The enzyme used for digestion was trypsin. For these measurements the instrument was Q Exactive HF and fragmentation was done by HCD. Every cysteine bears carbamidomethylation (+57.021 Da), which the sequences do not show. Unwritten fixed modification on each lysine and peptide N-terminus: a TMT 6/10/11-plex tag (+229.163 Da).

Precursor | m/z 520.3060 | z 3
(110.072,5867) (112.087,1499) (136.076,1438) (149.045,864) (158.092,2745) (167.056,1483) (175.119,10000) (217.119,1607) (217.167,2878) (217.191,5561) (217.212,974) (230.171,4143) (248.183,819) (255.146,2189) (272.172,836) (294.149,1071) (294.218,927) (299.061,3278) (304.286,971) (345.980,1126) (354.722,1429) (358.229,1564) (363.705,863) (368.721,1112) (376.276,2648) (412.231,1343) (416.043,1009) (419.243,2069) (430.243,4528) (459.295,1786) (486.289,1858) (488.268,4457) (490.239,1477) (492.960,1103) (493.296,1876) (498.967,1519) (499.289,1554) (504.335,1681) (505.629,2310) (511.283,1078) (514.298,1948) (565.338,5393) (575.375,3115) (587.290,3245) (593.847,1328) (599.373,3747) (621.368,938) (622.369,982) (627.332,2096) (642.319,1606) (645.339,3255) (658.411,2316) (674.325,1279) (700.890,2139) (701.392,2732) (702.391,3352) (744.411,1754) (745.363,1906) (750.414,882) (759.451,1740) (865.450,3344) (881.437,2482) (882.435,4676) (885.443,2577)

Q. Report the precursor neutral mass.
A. The m/z less the proton mass (1.00728), all multiplied by 3, is 1557.896 Da.

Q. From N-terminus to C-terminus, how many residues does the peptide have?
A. Its length is 11 residues.

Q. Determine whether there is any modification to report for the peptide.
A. Yes; deamidation on N7.

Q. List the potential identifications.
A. KTGATPN[+0.9840]GTPR
ID confidence: 0.99

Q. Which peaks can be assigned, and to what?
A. 112.087 (R-NH3 immonium), 158.092 (y1-NH3), 175.119 (y1), 230.171 (whole tag), 255.146 (y2-NH3), 272.172 (y2), 294.218 (b1++), 412.231 (y4-H2O), 430.243 (y4), 459.295 (b5++), 514.298 (prec-H2O+++), 565.338 (b7++), 593.847 (b8++), 642.319 (y6)

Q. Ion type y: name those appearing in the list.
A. y1, y2, y4 and y6.

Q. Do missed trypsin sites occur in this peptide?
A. Missed after K1; count 1.

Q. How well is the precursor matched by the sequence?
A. The calculated m/z equals 520.3033; accordingly, the error equals +5.2 ppm.